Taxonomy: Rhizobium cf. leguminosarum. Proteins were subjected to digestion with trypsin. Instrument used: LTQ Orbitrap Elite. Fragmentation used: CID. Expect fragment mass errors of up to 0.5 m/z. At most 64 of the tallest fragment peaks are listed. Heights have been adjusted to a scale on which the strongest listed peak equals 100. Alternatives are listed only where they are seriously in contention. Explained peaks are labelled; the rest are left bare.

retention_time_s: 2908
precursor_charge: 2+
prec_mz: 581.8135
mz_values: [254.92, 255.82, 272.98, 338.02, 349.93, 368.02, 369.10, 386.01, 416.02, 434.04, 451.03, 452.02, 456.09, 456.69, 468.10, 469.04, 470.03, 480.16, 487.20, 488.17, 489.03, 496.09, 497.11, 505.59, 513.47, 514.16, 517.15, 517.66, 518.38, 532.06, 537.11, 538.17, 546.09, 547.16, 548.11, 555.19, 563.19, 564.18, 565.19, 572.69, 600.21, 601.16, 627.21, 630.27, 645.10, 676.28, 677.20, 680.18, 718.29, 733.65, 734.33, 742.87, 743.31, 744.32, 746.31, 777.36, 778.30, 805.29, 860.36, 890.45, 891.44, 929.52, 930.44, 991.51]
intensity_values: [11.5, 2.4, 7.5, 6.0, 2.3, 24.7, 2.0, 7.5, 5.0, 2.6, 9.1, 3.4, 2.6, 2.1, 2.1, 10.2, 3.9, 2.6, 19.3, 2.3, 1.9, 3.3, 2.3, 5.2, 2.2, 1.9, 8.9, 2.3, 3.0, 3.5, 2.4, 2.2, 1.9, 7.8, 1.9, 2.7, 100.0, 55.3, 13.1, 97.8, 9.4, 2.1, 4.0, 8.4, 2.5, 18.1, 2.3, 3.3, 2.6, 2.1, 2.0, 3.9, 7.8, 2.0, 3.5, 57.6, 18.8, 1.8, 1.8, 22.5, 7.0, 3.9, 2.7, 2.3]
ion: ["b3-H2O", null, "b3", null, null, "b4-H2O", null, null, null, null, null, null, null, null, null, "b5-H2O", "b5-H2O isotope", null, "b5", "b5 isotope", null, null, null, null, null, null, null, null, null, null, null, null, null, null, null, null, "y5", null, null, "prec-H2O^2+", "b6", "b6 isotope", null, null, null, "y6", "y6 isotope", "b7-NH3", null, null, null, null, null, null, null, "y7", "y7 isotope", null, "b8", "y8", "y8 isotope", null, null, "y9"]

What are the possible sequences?
NGTITIPYAGR (confidence 99%)

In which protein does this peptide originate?
Polysaccharide export outer membrane protein (GGE66_005960, A0A7X0DY28, Rhizobium leguminosarum), residues 153 to 163; number of other genes with the same peptide: 18.